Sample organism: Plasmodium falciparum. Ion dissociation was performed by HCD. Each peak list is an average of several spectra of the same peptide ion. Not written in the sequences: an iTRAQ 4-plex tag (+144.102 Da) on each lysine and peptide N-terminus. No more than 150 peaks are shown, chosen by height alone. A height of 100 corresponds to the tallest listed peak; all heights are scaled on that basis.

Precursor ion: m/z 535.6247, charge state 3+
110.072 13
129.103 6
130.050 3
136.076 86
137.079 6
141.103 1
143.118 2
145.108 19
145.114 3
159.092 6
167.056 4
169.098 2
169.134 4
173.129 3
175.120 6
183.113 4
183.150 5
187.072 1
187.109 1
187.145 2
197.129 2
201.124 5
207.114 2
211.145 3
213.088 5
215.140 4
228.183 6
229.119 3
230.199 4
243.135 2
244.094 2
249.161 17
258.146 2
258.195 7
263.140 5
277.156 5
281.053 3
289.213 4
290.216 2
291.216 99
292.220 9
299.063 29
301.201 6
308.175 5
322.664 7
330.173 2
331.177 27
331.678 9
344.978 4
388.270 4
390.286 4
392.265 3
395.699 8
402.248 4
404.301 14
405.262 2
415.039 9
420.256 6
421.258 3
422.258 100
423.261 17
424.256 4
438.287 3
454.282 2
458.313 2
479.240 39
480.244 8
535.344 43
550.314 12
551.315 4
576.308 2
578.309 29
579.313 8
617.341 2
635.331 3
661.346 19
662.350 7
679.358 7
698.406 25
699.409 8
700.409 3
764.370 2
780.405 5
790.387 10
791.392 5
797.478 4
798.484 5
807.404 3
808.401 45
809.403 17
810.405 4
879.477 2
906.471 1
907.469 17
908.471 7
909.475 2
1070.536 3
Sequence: YGNVTEVYIMK [0.99]
Modifications: only the fixed ones; Molecular formula: C68[13C]6H117N15[15N]2O20S; Calculated mass: 1603.8524 Da; Stretches of unproven order: G2-N3
Labelled peaks: 136.076 (immonium Y); 137.079 (immonium Y isotope); 145.108 (intact tag); 173.129 (int VT-CO); 183.113 (int VT-H2O); 201.124 (int VT); 229.119 (int EV); 249.161 (int YI-CO); 263.140 (int VY); 277.156 (int YI); 291.216 (y1); 292.220 (y1 isotope); 308.175 (b1); 330.173 (int VTE); 422.258 (y2); 423.261 (y2 isotope); 479.240 (b3); 480.244 (b3 isotope); 550.314 (a4); 551.315 (a4 isotope); 578.309 (b4); 579.313 (b4 isotope); 661.346 (b5-H2O); 662.350 (b5-H2O isotope); 679.358 (b5); 698.406 (y4); 699.409 (y4 isotope); 700.409 (y4 2nd isotope); 780.405 (a6); 790.387 (b6-H2O); 791.392 (b6-H2O isotope); 797.478 (y5); 808.401 (b6); 809.403 (b6 isotope); 810.405 (b6 2nd isotope); 879.477 (a7); 907.469 (b7); 908.471 (b7 isotope); 909.475 (b7 2nd isotope); 1070.536 (b8)